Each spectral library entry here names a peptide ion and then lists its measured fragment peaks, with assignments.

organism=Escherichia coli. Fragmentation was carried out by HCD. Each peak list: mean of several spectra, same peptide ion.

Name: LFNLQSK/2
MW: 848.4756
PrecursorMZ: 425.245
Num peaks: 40
101.071 11 Q immonium
102.055 3
104.053 7
110.072 6
120.081 100 F immonium
129.102 14 y1-H2O
130.086 5 y1-NH3
136.076 13
143.118 2
147.113 10 y1
175.119 10
198.087 2 QS-H2O internal
200.139 10 NL-CO internal
201.123 2
207.113 6
216.098 4 QS internal
216.134 4 y2-H2O
228.134 8 NL internal
233.165 50 a2
234.145 13 y2
242.150 4 LQ internal
260.197 4
261.160 7 b2
262.118 14 FN internal
267.109 3
288.203 3
327.166 2
330.181 2
339.166 3
344.193 10 y3-H2O
345.177 14 y3-NH3
356.193 9 NLQ internal
362.203 11 y3
375.203 8 b3
392.229 2
475.288 10 y4
485.272 2
572.304 6 y5-NH3
589.331 21 y5
736.398 14 y6
Confidence: 0.99

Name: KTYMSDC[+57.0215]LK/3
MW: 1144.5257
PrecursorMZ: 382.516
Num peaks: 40
101.071 24
104.053 78 M immonium
110.072 20
120.081 57
129.102 100 y1-H2O
130.087 45 y1-NH3
133.043 35 C(cam) immonium
136.076 66 Y immonium
147.113 65 y1
159.092 18
170.060 15
173.129 13
175.119 27
183.077 12
186.124 34
197.129 14
200.103 40
221.128 12
226.119 19
233.165 21
237.124 21
246.127 25
247.145 31
254.114 25
260.197 32 y2
271.141 17
272.088 21
276.065 20 DC[+57.0215] internal
331.177 22
349.187 32
363.098 36 SDC[+57.0215] internal
363.199 12
375.202 14 b3-H2O
393.214 43 b3
420.227 52 y3
436.256 47
503.258 28
535.254 37 y4
549.279 31
622.287 80 y5
Confidence: 0.99